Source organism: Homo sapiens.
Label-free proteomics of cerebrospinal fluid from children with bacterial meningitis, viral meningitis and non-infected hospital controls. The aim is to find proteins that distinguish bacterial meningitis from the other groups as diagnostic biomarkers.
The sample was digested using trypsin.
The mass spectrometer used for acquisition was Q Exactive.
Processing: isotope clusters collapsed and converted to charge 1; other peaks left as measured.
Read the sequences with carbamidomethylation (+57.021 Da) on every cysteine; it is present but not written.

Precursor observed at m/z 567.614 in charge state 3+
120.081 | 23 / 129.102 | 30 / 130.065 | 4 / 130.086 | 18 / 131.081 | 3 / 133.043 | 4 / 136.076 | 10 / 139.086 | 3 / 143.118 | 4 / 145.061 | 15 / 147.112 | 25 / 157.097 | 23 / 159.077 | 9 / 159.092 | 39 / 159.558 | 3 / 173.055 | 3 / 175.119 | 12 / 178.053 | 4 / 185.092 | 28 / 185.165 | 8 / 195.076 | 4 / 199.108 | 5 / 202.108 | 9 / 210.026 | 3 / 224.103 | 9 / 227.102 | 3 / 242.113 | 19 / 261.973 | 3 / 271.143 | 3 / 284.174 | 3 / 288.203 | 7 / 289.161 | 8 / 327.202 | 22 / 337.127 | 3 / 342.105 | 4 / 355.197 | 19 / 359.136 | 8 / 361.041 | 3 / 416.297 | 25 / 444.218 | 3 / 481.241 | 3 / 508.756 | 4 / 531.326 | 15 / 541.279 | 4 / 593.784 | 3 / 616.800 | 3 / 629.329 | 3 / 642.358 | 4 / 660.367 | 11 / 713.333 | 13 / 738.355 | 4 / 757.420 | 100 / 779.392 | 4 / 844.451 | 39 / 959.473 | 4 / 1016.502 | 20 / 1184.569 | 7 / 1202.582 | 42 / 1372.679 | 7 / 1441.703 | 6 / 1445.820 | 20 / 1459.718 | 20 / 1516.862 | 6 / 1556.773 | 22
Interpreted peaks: 129.102 -> y1-18, 130.086 -> y1-17, 145.061 -> b2, 147.112 -> y1, 157.097 -> int(SP-28), 159.092 -> W immonium, 173.055 -> int(GD), 185.092 -> int(SP), 199.108 -> int(PE-28), 224.103 -> b3-18, 227.102 -> int(PE), 242.113 -> b3, 355.197 -> int(PSGI), 359.136 -> int(WGD), 416.297 -> y3, 481.241 -> b6-18, 508.756 -> y9^2+, 531.326 -> y4, 541.279 -> int(PSGIW), 642.358 -> y5-18, 660.367 -> y5, 757.420 -> y6, 844.451 -> y7, 959.473 -> y8, 1016.502 -> y9, 1184.569 -> y10-18, 1202.582 -> y10, 1372.679 -> y12, 1441.703 -> y13-18, 1459.718 -> y13, 1556.773 -> y14
Possible identities:
* GSPSGIWGDSPEDIRK 99%
Modifications: none
Theoretical neutral mass: 1699.8166 Da
Explained intensity: 73%
Bonds covered: 12 of 15
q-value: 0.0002
Order not shown by the fragments: G1-S2, G5-I6, I14-R15